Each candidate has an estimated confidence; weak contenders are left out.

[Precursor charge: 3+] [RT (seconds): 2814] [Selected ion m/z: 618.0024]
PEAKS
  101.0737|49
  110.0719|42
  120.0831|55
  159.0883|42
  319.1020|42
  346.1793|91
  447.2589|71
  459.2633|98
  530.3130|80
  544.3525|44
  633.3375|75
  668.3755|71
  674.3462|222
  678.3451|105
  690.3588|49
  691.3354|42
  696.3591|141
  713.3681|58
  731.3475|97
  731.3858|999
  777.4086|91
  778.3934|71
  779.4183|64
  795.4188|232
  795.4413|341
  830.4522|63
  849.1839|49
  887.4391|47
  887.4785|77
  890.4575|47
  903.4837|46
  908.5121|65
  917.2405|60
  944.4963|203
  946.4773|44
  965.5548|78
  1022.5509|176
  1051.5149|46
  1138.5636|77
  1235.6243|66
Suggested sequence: TPIGGAAGAVIGGVGGSAIGGGR, probability 0.90
Explained intensity: 65% | Cleavages seen: 10 of 22 | Order not shown by the fragments: T1-A9, G16-S17, G20-R23
What each peak is: y(4)+ 346.1793, y(5)+ 459.2633, y(6)+ 530.3130, a(9)+ 668.3755, y(8)+ 674.3462, b(9)-H2O+ 678.3451, b(9)+ 696.3591, y(9)-H2O+ 713.3681, y(9)+ 731.3858, b(10)+ 795.4413, y(10)+ 830.4522, y(11)+ 887.4785, b(11)+ 908.5121, y(12)+ 944.4963, b(12)+ 965.5548, b(13)+ 1022.5509

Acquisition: Enzyme used for proteolysis: trypsin. Instrument: Orbitrap Fusion.